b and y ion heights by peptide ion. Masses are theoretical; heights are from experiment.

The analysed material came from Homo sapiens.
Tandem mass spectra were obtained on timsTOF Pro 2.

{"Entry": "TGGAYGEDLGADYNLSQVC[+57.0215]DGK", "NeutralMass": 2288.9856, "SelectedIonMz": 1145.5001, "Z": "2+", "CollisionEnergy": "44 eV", "ms2": {"204.134": [86.5, "y2"],"450.198": [98.9, "b5"],"479.192": [61.8, "y4"],"636.262": [59.6, "b7"],"751.289": [88.8, "b8"],"793.351": [88.8, "y7"],"864.373": [100.0, "b9"],"906.435": [32.6, "y8"],"921.395": [83.2, "b10"],"992.432": [59.6, "b11"],"1020.478": [11.2, "y9"],"1107.459": [54.0, "b12"],"1183.541": [66.3, "y10"],"1298.568": [97.8, "y11"],"1369.605": [79.8, "y12"],"1497.649": [52.8, "b15"],"1654.738": [100.0, "y15"]}}

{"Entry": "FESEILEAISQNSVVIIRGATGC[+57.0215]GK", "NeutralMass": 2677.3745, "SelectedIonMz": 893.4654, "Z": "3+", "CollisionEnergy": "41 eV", "ms2": {"277.118": [53.0, "b2"],"364.150": [7.7, "b3"],"364.165": [14.6, "y3"],"403.701": [12.4, "y8^2"],"421.186": [6.8, "y4"],"493.193": [73.5, "b4"],"516.785": [22.0, "y10^2"],"522.234": [19.5, "y5"],"566.319": [5.8, "y11^2"],"606.277": [35.8, "b5"],"615.853": [14.2, "y12^2"],"650.293": [13.9, "y7"],"659.369": [16.7, "y13^2"],"716.390": [32.2, "y14^2"],"719.361": [22.3, "b6"],"780.420": [19.1, "y15^2"],"806.394": [15.0, "y8"],"823.936": [76.3, "y16^2"],"848.404": [28.1, "b7"],"880.478": [72.4, "y17^2"],"915.996": [50.2, "y18^2"],"919.441": [9.3, "b8"],"919.478": [15.8, "y9"],"980.518": [100.0, "y19^2"],"1032.525": [21.8, "b9"],"1032.562": [13.6, "y10"],"1037.060": [53.1, "y20^2"],"1093.602": [30.9, "y21^2"],"1119.557": [12.5, "b10"],"1131.630": [9.4, "y11"],"1158.116": [15.2, "b22^2"],"1158.123": [13.1, "y22^2"],"1201.639": [52.2, "y23^2"],"1230.699": [12.3, "y12"],"1266.160": [18.7, "y24^2"],"1266.642": [5.4, "b24^2"],"1646.864": [16.3, "y16"]}}

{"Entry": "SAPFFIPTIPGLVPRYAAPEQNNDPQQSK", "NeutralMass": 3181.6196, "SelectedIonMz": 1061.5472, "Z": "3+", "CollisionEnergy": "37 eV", "ms2": {"403.198": [23.6, "b4"],"490.262": [2.1, "y4"],"550.266": [19.8, "b5"],"587.315": [18.3, "y5"],"663.350": [100.0, "b6"],"760.403": [20.9, "b7"],"878.993": [32.2, "b16^2"],"921.940": [23.6, "y16^2"],"950.030": [29.3, "b18^2"],"971.474": [15.0, "y17^2"],"974.535": [19.8, "b9"],"1056.527": [22.1, "y19^2"],"1063.078": [21.4, "b20^2"],"1071.587": [5.2, "b10"],"1105.053": [27.6, "y20^2"],"1212.119": [17.4, "y22^2"],"1260.646": [62.4, "y23^2"],"1284.582": [10.7, "y11"],"1317.188": [26.0, "y24^2"],"1390.722": [22.4, "y25^2"],"1464.256": [14.8, "y26^2"]}}

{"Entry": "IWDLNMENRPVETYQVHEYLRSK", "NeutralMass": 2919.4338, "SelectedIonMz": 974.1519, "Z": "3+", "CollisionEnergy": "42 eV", "ms2": {"300.171": [100.0, "b2"],"586.779": [41.3, "b9^2"],"642.325": [37.4, "b5"],"666.393": [48.4, "y5"],"932.495": [13.5, "y7"],"1140.066": [89.7, "y18^2"],"1172.552": [29.7, "b9"],"1197.087": [29.7, "y19^2"],"1311.142": [49.0, "y21^2"],"1404.182": [61.3, "y22^2"]}}

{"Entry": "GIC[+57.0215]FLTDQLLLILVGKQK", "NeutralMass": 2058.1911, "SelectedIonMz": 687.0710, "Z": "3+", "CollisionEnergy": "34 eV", "ms2": {"331.143": [20.8, "b3"],"403.266": [55.8, "y3"],"460.288": [55.8, "y4"],"559.356": [44.2, "y5"],"672.440": [65.0, "y6"],"684.435": [72.5, "y12^2"],"734.958": [94.2, "y13^2"],"785.524": [50.0, "y7"],"791.501": [9.2, "y14^2"],"865.035": [100.0, "y15^2"],"898.608": [74.2, "y8"],"945.050": [7.5, "y16^2"],"1011.693": [95.8, "y9"]}}

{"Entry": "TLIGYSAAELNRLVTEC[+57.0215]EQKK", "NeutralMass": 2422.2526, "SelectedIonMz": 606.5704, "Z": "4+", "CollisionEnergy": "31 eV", "ms2": {"385.245": [67.4, "b4"],"692.340": [39.9, "y5"],"759.409": [68.8, "y12^2"],"821.382": [100.0, "y6"],"823.930": [79.0, "y13^2"],"859.449": [95.6, "y14^2"],"894.967": [64.5, "y15^2"],"922.430": [51.4, "y7"],"938.483": [97.1, "y16^2"],"946.483": [51.4, "b17^2"],"1020.015": [58.7, "y17^2"],"1021.498": [34.1, "y8"],"1048.526": [85.5, "y18^2"]}}

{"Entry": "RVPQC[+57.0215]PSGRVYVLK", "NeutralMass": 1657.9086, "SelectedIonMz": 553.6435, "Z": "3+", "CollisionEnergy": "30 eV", "ms2": {"256.177": [9.5, "b2"],"260.197": [30.9, "y2"],"321.163": [20.9, "b5^2"],"353.230": [12.2, "b3"],"359.265": [12.1, "y3"],"413.205": [3.4, "b7^2"],"481.288": [34.2, "b4"],"509.806": [19.2, "y9^2"],"519.767": [16.7, "b9^2"],"569.301": [18.5, "b10^2"],"589.821": [15.4, "y10^2"],"621.397": [4.2, "y5"],"641.319": [40.7, "b5"],"650.833": [69.3, "b11^2"],"700.367": [100.0, "b12^2"],"702.377": [11.4, "y12^2"],"751.911": [15.4, "y13^2"],"756.909": [62.0, "b13^2"],"825.404": [13.9, "b7"],"834.520": [18.5, "y7"],"882.425": [4.8, "b8"],"921.552": [9.1, "y8"],"1018.604": [6.7, "y9"],"1178.635": [2.9, "y10"],"1306.694": [13.2, "y11"]}}

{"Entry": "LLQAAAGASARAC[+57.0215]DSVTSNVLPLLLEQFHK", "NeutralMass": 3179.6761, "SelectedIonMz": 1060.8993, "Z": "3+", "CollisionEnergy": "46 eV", "ms2": {"227.175": [54.8, "b2"],"426.271": [53.4, "b4"],"431.240": [39.4, "y3"],"497.308": [38.9, "b5"],"568.345": [43.8, "b6"],"619.369": [56.7, "y10^2"],"625.367": [36.5, "b7"],"688.341": [20.2, "y5"],"696.404": [11.1, "b8"],"801.425": [45.2, "y6"],"913.015": [48.6, "y16^2"],"914.509": [12.0, "y7"],"972.484": [100.0, "b20^2"],"1010.574": [54.3, "b11"],"1027.594": [24.5, "y8"],"1124.646": [13.5, "y9"],"1237.730": [12.5, "y10"],"1247.178": [48.1, "b25^2"],"1307.176": [33.2, "y24^2"],"1356.669": [14.4, "b14"]}}